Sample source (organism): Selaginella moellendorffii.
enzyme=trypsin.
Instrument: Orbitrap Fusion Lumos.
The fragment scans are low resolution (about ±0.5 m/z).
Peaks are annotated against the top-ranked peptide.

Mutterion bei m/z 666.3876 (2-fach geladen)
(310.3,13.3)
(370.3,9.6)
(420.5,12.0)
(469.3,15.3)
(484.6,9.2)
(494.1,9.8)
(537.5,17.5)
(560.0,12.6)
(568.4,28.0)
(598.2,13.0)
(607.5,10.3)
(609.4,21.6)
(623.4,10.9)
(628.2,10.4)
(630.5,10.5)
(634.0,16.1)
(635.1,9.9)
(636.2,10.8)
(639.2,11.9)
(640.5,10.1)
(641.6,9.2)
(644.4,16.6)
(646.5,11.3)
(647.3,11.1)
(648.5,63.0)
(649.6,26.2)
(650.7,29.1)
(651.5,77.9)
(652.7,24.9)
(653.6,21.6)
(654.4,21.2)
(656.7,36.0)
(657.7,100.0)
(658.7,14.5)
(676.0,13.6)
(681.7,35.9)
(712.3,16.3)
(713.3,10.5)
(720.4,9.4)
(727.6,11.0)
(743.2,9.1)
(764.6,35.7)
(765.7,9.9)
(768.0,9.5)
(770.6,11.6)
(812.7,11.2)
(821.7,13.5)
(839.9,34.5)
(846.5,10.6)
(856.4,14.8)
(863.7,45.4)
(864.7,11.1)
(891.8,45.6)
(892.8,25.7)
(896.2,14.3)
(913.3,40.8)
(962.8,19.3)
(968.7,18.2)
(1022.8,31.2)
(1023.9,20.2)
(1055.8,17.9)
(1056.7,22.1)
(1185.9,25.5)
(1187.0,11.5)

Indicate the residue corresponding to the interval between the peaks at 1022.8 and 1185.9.
The interval measures 163.1 and matches tyrosine (Y), residue mass 163.1.

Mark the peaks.
310.3 (y(2)); 537.5 (y(4)); 651.5 (y(5)); 764.6 (y(6)); 863.7 (y(7)); 962.8 (y(8)); 370.3 (b(5)); 681.7 (b(8)); 1022.8 (b(11)); 1185.9 (b(12)); 657.7 (prec-18^2); 652.7 (y(5)+i); 765.7 (y(6)+i); 864.7 (y(7)+i); 1023.9 (b(11)+i); 1187.0 (b(12)+i)

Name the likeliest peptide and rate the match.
{"GAVAAVVLNNLYK": "secure"}

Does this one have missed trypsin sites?
Zero.

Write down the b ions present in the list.
b5, b8, b11 and b12.